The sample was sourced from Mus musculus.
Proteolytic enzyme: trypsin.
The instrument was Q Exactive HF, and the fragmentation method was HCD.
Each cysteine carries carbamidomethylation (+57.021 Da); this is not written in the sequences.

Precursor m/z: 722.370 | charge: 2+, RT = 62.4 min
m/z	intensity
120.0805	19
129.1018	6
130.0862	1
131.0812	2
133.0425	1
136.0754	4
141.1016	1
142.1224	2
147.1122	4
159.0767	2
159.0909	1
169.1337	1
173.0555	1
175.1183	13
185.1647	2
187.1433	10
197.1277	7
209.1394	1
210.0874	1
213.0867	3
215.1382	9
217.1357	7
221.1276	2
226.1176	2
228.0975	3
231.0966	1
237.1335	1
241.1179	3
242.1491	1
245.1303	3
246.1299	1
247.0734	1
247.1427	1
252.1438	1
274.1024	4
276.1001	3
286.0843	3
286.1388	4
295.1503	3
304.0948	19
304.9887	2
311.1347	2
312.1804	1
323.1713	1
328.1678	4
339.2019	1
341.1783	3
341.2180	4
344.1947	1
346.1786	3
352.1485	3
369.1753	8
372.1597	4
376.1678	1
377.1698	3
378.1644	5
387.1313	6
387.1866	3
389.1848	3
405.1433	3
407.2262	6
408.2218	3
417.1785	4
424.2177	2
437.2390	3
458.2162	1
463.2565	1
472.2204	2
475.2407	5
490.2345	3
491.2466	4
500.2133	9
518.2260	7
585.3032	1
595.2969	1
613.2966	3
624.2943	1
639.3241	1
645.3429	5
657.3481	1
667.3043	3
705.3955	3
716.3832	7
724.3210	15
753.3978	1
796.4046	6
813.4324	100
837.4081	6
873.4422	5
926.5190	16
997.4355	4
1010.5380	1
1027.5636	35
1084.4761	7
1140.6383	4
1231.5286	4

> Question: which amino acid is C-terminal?
The residue is arginine (R).

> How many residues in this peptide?
13 amino acid residues.

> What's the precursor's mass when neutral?
In daltons, 1442.725, from (m/z − 1.00728) × 2.

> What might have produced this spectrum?
#1 GDMITLPAGIYHR	99%

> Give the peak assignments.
{"136.0754": "Y immonium", "173.0555": "b2", "175.1183": "y1", "187.1433": "IT-28 internal", "197.1277": "IT-18 internal", "215.1382": "IT internal", "217.1357": "MI-28 internal", "226.1176": "PAG internal", "242.1491": "AGI internal", "245.1303": "MI internal", "247.0734": "DM internal", "276.1001": "a3", "286.0843": "b3-18", "295.1503": "y2-17", "304.0948": "b3", "312.1804": "y2", "328.1678": "MIT-18 internal", "339.2019": "LPAG internal", "346.1786": "MIT internal", "389.1848": "a4", "407.2262": "y7^2", "417.1785": "b4", "458.2162": "y3-17", "475.2407": "y3", "490.2345": "a5", "500.2133": "b5-18", "518.2260": "b5", "613.2966": "b6-18", "639.3241": "PAGIYH internal", "645.3429": "y5", "716.3832": "y6", "796.4046": "y7-17", "813.4324": "y7", "926.5190": "y8", "1010.5380": "y9-17", "1027.5636": "y9", "1140.6383": "y10"}

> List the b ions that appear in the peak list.
b2, b3, b4 and b5.

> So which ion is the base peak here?
The m/z 813.4324 peak is y7, meaning the last 7 residues (PAGIYHR), charge 1+.

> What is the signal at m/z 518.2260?
m/z 518.2260 is b5: the first 5 residues (GDMIT), charge 1+.

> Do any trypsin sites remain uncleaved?
Missed cleavages: none.